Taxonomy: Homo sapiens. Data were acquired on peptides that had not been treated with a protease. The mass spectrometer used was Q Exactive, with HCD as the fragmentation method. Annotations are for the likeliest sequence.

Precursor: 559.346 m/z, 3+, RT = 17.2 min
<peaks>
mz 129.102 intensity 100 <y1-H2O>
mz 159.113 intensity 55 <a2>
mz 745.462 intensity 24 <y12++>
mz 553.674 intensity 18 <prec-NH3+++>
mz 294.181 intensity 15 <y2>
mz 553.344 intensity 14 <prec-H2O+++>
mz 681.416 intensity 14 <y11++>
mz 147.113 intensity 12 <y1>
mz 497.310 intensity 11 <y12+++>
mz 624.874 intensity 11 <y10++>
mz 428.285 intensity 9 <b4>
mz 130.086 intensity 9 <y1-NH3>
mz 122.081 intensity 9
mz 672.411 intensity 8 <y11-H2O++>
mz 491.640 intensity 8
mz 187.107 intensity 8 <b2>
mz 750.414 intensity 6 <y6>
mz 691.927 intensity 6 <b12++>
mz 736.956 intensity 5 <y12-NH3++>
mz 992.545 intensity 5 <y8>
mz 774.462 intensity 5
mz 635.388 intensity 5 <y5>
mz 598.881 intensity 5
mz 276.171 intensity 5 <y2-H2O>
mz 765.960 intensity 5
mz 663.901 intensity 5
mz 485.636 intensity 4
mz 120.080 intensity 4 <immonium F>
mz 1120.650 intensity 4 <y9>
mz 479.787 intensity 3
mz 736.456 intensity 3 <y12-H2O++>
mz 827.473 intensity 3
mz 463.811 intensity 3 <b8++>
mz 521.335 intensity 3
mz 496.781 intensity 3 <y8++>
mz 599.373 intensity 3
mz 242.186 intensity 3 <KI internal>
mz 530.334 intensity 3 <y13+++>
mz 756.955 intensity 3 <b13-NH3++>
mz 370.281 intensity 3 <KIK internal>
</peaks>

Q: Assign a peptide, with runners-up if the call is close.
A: SVKIKKNKDNVKFK (confidence 0.99)